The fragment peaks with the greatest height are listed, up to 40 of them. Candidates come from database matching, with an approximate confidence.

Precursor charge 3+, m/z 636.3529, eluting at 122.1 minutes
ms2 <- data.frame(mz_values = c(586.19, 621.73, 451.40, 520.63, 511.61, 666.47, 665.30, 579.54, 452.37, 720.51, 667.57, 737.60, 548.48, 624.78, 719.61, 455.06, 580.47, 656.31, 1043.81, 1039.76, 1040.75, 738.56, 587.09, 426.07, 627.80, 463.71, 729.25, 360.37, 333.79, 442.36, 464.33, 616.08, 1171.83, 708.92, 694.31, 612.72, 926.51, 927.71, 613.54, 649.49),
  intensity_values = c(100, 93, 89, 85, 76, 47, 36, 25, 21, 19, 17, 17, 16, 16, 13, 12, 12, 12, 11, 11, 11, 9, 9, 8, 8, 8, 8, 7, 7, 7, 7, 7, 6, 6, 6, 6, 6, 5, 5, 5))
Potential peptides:
1. (tmtpro)-DYLETLMASQK(tmtpro) (very high)
PTMs: a TMTpro tag on the N-terminus and a TMTpro tag on K11
Monoisotopic mass: 1906.0367 Da
Matched intensity: 82%
Bond coverage: 6 of 10
Protein: tRNA-dihydrouridine(47) synthase [NAD(P)(+)]-like (DUS3L, Q96G46)
Residues: 609-619
What each peak is: y1 (451.40) | y2 (579.54) | y3 (666.47) | y3(2+) (333.79) | y4 (737.60) | b5 (926.51) | b5(2+) (463.71) | b6 (1039.76) | b6(2+) (520.63) | b7(2+) (586.19) | b8(2+) (621.73) | b9(2+) (665.30) | b10(2+) (729.25) | y3-NH3 (649.49) | y4-H2O (719.61) | y5-H2O(2+) (426.07) | b5-H2O(2+) (455.06) | b6-H2O(2+) (511.61) | b8-H2O(2+) (612.72) | y1 iso1 (452.37) | y2 iso1 (580.47) | y3 iso1 (667.57) | y4 iso1 (738.56)

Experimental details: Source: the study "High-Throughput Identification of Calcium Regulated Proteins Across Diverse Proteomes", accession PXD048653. Sample: Homo sapiens. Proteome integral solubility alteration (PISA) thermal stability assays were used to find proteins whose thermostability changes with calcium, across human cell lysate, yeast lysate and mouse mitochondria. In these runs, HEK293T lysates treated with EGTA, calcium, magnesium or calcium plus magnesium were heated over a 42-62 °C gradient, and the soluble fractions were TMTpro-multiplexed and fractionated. Conditions of this sample: strain: HEK293T; material: cell lysate, soluble fraction after heating; treatment: thermal gradient 42-62 °C (PISA). Enzyme used for proteolysis: trypsin. These are CID spectra acquired on Orbitrap Eclipse. Expect fragment mass errors of up to 0.5 m/z.